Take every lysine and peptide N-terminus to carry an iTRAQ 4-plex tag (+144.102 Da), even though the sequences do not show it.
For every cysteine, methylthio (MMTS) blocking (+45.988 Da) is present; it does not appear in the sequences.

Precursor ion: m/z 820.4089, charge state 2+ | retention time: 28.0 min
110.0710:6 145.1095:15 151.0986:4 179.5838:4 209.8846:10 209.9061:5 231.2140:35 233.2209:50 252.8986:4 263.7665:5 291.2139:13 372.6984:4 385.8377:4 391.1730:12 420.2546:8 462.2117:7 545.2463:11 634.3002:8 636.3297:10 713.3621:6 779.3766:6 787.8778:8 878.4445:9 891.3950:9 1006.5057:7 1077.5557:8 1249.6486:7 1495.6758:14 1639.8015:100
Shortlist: {"MDATAQELSEEK": "99%"}
Molecular formula: C62[13C]6H114N16[15N]2O26S; Calculated mass: 1638.8014 Da; Matched intensity: 57%; Bond coverage: 9 of 11; Neutral mass: 1638.803 Da; Residues the ladder does not order: M1-D2, S9-E10
Explained peaks:
291.2139 y1
420.2546 y2
636.3297 y4
878.4445 y6
1006.5057 y7
1077.5557 y8
1249.6486 y10
391.1730 b2
462.2117 b3
634.3002 b5
891.3950 b7
545.2463 b4-H2O
1639.8015 parent
145.1095 intact tag

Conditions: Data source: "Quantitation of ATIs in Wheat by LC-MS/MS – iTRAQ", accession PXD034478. The study's record names Triticum aestivum and Triticum turgidum subsp. durum. Conditions of this sample: material: wholemeal flour (grain); extract: total extractable protein (50% 1-propanol, Tris-HCl, DTT), tryptic peptides; itraq mix: control cultivar (114, 116) and ATI-silenced line (115, 117). The digest was prepared with trypsin. Instrument: Q Exactive HF.